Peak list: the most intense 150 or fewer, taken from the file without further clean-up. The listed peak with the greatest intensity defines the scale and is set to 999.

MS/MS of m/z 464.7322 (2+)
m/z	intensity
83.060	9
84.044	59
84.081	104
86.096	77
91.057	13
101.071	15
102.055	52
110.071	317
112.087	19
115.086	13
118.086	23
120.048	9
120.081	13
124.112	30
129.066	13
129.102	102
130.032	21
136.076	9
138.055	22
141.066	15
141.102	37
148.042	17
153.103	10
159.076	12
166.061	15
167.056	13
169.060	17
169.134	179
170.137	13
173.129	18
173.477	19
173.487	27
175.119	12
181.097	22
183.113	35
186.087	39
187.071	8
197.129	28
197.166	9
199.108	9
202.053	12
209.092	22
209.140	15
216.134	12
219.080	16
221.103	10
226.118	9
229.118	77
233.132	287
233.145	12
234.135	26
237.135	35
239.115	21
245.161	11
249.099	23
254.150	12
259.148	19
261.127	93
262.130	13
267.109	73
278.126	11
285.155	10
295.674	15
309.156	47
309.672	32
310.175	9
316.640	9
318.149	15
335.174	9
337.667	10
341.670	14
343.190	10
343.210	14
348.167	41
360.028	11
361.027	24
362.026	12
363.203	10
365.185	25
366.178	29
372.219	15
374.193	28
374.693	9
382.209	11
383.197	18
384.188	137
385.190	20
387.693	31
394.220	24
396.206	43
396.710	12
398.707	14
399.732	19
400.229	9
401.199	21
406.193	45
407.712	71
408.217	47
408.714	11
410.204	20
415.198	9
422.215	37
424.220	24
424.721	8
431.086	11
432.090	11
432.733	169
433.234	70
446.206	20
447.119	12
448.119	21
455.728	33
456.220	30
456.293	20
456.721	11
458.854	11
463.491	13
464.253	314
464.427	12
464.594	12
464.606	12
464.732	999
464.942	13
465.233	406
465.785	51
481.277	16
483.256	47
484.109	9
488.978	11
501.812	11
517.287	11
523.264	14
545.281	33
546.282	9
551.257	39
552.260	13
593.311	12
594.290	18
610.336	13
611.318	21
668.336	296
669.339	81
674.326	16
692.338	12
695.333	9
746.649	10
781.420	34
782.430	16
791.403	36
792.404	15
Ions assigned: 118.09 is y1+; 384.19 is y3+; 483.26 is y4+; 611.32 is y5+; 668.34 is y6+; 781.42 is y7+; 261.13 is b2+; 318.15 is b3+; 446.21 is b4+; 545.28 is b5+; 341.67 is b6++; 406.19 is b7++; 229.12 is y2-H2O+; 366.18 is y3-H2O+; 594.29 is y5-NH3+; 382.21 is y7-H2O++; 197.13 is b2-CH4SO+; 254.15 is b3-CH4SO+; 481.28 is b5-CH4SO+; 120.05 is a1+; 233.13 is a2+; 432.73 is parent-CH4SO++; 455.73 is parent-H2O++; 456.22 is parent-NH3++; 464.73 is parent++; 186.09 is int GQ; 209.14 is int VH-CO; 237.14 is int VH; 239.12 is int HE-CO; 249.10 is int HE-H2O; 267.11 is int HE; 285.16 is int GQV; 422.22 is int GQVH; 84.04 is Imm-E-H2O; 86.10 is Imm-L/I; 101.07 is Imm-Q; 102.06 is Imm-E; 110.07 is Imm-H; 234.14 is a2+ iso1; 262.13 is b2+ iso1; 385.19 is y3+ iso1; 433.23 is parent-CH4SO++ iso1; 456.72 is parent-NH3++ iso1; 465.23 is parent++ iso1; 546.28 is b5+ iso1; 669.34 is y6+ iso1; 782.43 is y7+ iso1
Rank 1: M(+15.99)LGQVHEV (confident, 99%)
PTMs: oxidation on M1 | Chemical formula: C39H65N11O13S | Precursor error: +1.6 ppm | Bonds covered: 7 of 7 | Source protein: Collagen alpha-1(XVIII) chain (COL18A1, P39060) | Location: 1454-1461 | Observed mass: 927.450 Da

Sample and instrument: The sample comes from Homo sapiens. Sample details: run type: fraction series; strain: SK-N-MC expressing HLA-A*02:01; material: cells; health: Ewing sarcoma; treatment: interferon gamma; dose: 100 IU/mL; time: 24 h; extract: HLA class I peptides (bb7.2 immunoprecipitation); fraction: 4. The peptides were measured without protease digestion. Recorded with HCD fragmentation (instrument: Orbitrap Fusion).